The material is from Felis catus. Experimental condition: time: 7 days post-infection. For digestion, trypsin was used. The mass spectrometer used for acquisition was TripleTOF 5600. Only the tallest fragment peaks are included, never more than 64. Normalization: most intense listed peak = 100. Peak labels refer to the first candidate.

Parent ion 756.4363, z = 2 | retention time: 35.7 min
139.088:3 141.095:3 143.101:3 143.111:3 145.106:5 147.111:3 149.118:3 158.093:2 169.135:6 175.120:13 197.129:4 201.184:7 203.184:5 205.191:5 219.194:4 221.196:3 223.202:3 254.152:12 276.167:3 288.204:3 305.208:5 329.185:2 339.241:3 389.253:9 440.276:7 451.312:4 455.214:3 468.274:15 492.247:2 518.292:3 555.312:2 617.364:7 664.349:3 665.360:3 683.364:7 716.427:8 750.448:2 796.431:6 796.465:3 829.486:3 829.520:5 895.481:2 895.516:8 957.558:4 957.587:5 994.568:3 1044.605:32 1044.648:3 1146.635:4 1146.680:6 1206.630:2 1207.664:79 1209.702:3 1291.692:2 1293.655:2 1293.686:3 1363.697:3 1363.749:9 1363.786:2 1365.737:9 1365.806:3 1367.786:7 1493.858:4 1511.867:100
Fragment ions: 158.09 is y_1-NH3+, 175.12 is y_1+, 288.20 is y_2+, 329.19 is internal SQL, 389.25 is y_3+, 440.28 is a_1+, 468.27 is b_1+, 518.29 is y_4+, 555.31 is b_2+, 617.36 is y_5+, 665.36 is b_3-H2O+, 683.36 is b_3+, 716.43 is y_6+, 796.47 is b_4+, 829.52 is y_7+, 895.52 is b_5+, 957.59 is y_8+, 994.57 is b_6+, 1044.61 is y_9+, 1207.66 is b_8-NH3+
Leading candidate: [iTRAQ8plex]-YSQLVVETIR
Confidence: confident, 99%
Mass error: -5.4 ppm | Bond coverage: 9 of 9 | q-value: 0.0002 | Species: Felis catus | Order taken from the database: none